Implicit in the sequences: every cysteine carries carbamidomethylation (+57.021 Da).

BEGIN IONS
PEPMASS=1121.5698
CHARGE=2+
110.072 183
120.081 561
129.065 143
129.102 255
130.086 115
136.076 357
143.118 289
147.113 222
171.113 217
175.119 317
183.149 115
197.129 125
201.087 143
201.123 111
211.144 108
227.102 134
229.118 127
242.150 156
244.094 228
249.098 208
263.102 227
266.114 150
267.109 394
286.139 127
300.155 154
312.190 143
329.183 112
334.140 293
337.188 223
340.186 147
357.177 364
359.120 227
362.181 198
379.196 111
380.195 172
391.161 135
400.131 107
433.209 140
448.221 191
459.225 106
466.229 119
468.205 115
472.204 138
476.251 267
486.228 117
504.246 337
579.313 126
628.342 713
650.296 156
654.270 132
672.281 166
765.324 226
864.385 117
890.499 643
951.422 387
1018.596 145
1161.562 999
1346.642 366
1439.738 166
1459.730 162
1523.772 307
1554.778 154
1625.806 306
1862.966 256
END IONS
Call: GIFDAIADYEEKPTLIEW(kyn)K
Confidence: fairly high
Monoisotopic mass: 2241.1205 Da
Mass error: +2.0 ppm
Backbone bonds with an ion: 12 of 18
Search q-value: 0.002
Order not fixed by the main ion series: G1-I2, F3-D4, Y9-E11, P13-L15
Marked peaks: {"immonium F": 120.081, "y1-18": 129.102, "y1-17": 130.086, "immonium Y": 136.076, "a2": 143.118, "y1": 147.113, "b2": 171.113, "DAI internal": 300.155, "PTL internal": 312.190, "FDA internal": 334.140, "y2": 337.188, "b4": 433.209, "y3-18": 448.221, "y3": 466.229, "a5": 476.251, "b5": 504.246, "y4": 579.313, "y7": 890.499, "y8": 1018.596, "y11": 1439.738, "y12": 1554.778, "y13": 1625.806}

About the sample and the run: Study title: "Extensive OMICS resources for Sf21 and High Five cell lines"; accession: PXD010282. Species listed for the study: Spodoptera frugiperda and Trichoplusia ni. Conditions of this sample: strain: Sf21; material: cells; extract: tryptic peptides, high pH reversed-phase prefractionated; method: MaxQuant Andromeda peak list, HCD FTMS. The digestion used trypsin. Charge deconvolution was applied to those fragments whose charge was readable.